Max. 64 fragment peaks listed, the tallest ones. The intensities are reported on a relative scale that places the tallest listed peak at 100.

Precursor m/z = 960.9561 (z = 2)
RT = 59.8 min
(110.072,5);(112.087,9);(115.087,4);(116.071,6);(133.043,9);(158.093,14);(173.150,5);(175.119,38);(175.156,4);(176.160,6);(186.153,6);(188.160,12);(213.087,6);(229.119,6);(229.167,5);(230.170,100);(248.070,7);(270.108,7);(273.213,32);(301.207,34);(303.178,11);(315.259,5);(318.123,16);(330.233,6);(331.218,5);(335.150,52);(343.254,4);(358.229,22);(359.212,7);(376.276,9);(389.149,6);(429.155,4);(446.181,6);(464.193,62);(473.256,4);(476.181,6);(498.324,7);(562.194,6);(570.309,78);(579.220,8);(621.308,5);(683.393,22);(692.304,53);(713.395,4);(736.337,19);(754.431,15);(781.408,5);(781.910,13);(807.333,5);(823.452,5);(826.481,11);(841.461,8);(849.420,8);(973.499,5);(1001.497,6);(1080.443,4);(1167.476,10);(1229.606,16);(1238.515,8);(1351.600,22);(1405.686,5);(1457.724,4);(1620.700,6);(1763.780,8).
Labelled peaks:
* 175.119 = y1
* 335.150 = y2
* 464.193 = y3
* 579.220 = y4
* 692.304 = y5
* 807.333 = y6
* 1080.443 = y8
* 1167.476 = y9
* 1238.515 = y10
* 1351.600 = y11
* 1620.700 = y14
* 301.207 = b1
* 358.229 = b2
* 570.309 = b4
* 683.393 = b5
* 754.431 = b6
* 841.461 = b7
* 1001.497 = b8
* 1229.606 = b10
* 1457.724 = b12
* 158.093 = y1-NH3
* 318.123 = y2-NH3
* 446.181 = y3-H2O
* 562.194 = y4-NH3
* 823.452 = b7-H2O
* 273.213 = a1
* 330.233 = a2
* 973.499 = a8
* 213.087 = internal-PD
* 229.119 = internal-DL
* 248.070 = internal-SC[Carbamidomethyl]
* 270.108 = internal-GPD
* 389.149 = internal-C[Carbamidomethyl]LD
* 476.181 = internal-SC[Carbamidomethyl]LD
* 112.087 = R-NH3 immonium
* 133.043 = C(cam) immonium
* 230.170 = tag ion
Putative peptide: [TMT6plex]-AGPDLASC[Carbamidomethyl]LDIDEC[Carbamidomethyl]R
Confidence in the match: confident, 99%
Modified residues: a TMT 6/10/11-plex tag on the N-terminus, carbamidomethylation on C8 and carbamidomethylation on C14 | Elemental formula: C75[13C]4H130N21[15N]O29S2 | Intensity explained: 79% | Backbone bonds with an ion: 13 of 14 | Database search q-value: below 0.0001 | Protein: Latent-transforming growth factor beta-binding protein 4 (Ltbp4, Q8K4G1) | Precursor neutral mass: 1919.898 Da | Residues the ladder does not order: P3-D4

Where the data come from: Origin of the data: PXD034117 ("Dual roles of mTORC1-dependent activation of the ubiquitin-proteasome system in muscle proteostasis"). Sample origin: Mus musculus. The sample was digested using trypsin. The instrument was Q Exactive HF.